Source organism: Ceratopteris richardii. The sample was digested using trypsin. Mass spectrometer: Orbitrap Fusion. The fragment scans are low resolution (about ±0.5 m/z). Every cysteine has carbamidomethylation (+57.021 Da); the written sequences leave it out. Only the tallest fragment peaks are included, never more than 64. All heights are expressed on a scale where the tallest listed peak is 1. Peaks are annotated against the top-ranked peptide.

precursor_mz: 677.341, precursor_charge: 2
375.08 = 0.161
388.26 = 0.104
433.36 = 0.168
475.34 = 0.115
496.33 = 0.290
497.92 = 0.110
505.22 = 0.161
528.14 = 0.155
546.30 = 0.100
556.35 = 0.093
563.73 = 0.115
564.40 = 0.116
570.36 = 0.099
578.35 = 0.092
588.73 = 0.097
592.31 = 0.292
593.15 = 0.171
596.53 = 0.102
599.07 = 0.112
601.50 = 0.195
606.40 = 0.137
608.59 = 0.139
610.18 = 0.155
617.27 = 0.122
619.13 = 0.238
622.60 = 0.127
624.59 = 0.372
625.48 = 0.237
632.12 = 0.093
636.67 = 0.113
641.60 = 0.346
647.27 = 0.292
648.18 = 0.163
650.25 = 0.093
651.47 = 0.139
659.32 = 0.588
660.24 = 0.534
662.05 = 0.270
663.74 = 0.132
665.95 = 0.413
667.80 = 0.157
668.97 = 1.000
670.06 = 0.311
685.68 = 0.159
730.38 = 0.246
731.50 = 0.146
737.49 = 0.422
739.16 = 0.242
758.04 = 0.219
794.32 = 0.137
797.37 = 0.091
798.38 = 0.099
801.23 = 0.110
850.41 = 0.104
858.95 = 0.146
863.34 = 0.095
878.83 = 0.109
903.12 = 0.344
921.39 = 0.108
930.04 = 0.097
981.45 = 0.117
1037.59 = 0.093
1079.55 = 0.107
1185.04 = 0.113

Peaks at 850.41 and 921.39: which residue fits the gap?
The spacing comes out at 70.98. That corresponds to alanine (A), residue mass 71.04.

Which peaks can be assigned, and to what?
{"496.33": "y4", "624.59": "y5", "737.49": "y6", "850.41": "y7", "921.39": "y8", "433.36": "b4", "617.27": "b6", "730.38": "b7", "606.40": "y5-H2O", "731.50": "b7 isotope"}

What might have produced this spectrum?
1. VAM(ox)DAIIQGYEK (secure, 99%)

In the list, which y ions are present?
y4, y5, y6, y7 and y8.

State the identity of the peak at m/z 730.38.
Assignment for m/z 730.38: b7, i.e. the first 7 residues (VAMDAII), charge 1+.

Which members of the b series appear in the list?
b4, b6 and b7.